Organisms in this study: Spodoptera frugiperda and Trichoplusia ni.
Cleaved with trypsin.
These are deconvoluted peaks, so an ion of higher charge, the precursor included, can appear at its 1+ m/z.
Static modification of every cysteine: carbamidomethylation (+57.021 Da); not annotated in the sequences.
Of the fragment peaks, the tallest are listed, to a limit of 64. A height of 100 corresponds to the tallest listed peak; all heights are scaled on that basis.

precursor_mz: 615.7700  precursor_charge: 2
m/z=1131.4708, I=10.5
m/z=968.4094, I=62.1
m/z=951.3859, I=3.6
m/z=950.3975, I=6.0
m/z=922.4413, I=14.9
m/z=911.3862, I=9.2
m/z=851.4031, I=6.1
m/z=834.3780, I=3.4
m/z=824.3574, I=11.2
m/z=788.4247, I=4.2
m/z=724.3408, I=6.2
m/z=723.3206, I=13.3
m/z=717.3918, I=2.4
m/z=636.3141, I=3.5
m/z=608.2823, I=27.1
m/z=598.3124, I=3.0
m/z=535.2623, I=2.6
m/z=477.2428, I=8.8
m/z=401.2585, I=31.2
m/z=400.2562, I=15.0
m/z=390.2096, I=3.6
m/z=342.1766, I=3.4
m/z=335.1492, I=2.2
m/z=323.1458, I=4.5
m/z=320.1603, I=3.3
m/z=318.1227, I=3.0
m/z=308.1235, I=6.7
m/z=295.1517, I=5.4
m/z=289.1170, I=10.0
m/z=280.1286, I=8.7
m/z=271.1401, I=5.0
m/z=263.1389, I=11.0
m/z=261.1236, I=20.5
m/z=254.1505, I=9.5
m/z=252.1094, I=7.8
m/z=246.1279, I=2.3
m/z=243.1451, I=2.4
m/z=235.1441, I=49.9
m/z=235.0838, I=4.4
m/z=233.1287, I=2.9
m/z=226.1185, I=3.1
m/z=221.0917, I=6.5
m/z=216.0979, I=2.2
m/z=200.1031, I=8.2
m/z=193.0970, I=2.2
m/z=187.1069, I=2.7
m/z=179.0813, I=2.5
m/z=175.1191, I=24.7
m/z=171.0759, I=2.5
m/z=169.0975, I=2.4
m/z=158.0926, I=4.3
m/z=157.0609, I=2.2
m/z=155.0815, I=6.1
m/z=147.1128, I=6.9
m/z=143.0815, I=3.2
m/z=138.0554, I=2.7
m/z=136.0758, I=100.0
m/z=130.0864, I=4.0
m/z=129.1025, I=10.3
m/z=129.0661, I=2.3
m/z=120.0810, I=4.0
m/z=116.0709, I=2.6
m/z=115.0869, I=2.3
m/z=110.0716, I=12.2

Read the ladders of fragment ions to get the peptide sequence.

Converting the precursor at m/z 615.7700 (2+) to neutral mass gives 1229.525 Da.

y series, reading in from the C-terminus, initial value water plus a proton (19.018):
y1 175.1191: +156.1013 = R
y3 390.2096: +215.0905 = a gap, perhaps N + T, or Q + S
y4 477.2428: +87.0332 = S
y5 608.2823: +131.0395 = M
y7 824.3574: +216.0751 = a gap, perhaps D + T, or E + S
y8 911.3862: +87.0288 = S
y9 968.4094: +57.0232 = G
y10 1131.4708: +163.0614 = Y
What remains between the final y ion and the whole peptide (MH+)? 99.06 = V

b ions read from the N-terminal end; the starting point is a proton (1.007):
b2 263.1389: +262.1316 = a gap, perhaps V + Y
b3 320.1603: +57.0214 = G

So far the sequence reads VYGS[216.0751 Da]MS[215.0905 Da]R, with masses in place of the unread parts.

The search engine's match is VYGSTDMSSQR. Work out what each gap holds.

TD weighs 216.075, for the gap of 216.0751.
SQ weighs 215.091, for the gap of 215.0905.
Peptide mass: 1229.535 Da (calculated).

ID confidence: 90%
What each peak is: 175.1191 [y_1], 390.2096 [y_3], 477.2428 [y_4], 608.2823 [y_5], 824.3574 [y_7], 911.3862 [y_8], 968.4094 [y_9], 1131.4708 [y_10], 263.1389 [b_2], 320.1603 [b_3], 158.0926 [y_1-NH3], 950.3975 [y_9-H2O], 951.3859 [y_9-NH3], 235.1441 [a_2], 193.0970 [int YG-CO], 216.0979 [int SQ], 221.0917 [int YG], 308.1235 [int YGS], 136.0758 [imm(Y)]